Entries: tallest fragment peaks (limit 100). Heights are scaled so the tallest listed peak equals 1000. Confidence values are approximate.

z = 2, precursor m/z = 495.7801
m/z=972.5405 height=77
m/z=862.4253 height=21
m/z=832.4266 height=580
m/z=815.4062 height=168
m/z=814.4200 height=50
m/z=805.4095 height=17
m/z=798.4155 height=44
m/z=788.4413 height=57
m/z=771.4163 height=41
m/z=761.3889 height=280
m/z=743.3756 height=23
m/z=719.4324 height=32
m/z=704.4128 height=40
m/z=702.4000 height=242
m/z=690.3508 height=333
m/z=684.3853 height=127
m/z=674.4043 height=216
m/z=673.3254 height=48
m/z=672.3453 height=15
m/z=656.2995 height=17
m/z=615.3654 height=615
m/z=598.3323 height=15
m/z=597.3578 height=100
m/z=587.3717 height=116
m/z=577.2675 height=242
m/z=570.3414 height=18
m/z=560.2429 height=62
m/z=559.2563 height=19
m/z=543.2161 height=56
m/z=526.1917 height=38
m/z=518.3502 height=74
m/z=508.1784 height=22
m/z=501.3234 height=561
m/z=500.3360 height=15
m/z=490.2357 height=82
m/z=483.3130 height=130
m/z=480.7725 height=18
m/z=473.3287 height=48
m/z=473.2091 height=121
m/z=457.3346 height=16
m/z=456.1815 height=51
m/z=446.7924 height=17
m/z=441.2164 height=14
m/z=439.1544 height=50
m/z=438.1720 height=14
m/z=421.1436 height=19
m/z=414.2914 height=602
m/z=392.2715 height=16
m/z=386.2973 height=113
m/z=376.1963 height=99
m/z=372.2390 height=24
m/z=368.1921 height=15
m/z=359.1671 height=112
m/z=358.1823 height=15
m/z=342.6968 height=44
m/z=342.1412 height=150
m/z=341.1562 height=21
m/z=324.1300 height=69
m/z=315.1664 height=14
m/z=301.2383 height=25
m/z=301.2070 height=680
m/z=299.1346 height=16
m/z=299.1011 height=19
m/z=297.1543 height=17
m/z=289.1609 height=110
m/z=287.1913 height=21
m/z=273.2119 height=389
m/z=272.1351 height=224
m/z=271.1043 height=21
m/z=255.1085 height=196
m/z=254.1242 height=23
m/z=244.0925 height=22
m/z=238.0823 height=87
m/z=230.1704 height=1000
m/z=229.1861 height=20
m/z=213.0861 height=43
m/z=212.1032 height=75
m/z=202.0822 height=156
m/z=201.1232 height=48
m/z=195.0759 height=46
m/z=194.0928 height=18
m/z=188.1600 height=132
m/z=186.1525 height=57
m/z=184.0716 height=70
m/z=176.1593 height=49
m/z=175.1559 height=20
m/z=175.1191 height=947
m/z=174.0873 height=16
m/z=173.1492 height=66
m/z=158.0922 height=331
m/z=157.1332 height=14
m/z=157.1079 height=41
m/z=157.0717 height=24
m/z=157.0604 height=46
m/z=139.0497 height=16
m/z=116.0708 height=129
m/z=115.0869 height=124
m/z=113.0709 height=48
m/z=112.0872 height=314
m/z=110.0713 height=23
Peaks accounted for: y1+ at 175.1191, y2+ at 289.1609, y3+ at 376.1963, y4+ at 490.2357, y5+ at 577.2675, y6+ at 690.3508, b1+ at 301.2070, b2+ at 414.2914, b3+ at 501.3234, b4+ at 615.3654, b5+ at 702.4000, y1-H2O+ at 157.1079, y1-NH3+ at 158.0922, y2-NH3+ at 272.1351, y3-H2O+ at 358.1823, y3-NH3+ at 359.1671, y4-NH3+ at 473.2091, y5-H2O+ at 559.2563, y5-NH3+ at 560.2429, y6-H2O+ at 672.3453, y6-NH3+ at 673.3254, b3-H2O+ at 483.3130, b4-H2O+ at 597.3578, b5-H2O+ at 684.3853, a1+ at 273.2119, a2+ at 386.2973, a3+ at 473.3287, a4+ at 587.3717, a5+ at 674.4043, int(SN-CO) at 174.0873, int(SN-H2O) at 184.0716, int(LS) at 201.1232, int(SN) at 202.0822, int(LSN-H2O) at 297.1543, int(LSN) at 315.1664, immonium R-NH3 at 112.0872, cleaved tag at 230.1704
Best candidate: [TMT6plex]-ALSNSNR
Confidence: 98%
Not ruled out: n/a
Modifications: a TMT 6/10/11-plex tag on the N-terminus
Mass error: -0.1 ppm
Backbone bonds with an ion: 6 of 6
Species: Homo sapiens

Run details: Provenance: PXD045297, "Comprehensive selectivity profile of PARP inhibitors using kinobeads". Species: Homo sapiens. Sample details: material: lysate mix of HEK293, K-562, HepG2 cells and placenta; method: kinobeads pull-down, TMT labelled. Protease for the digest: trypsin.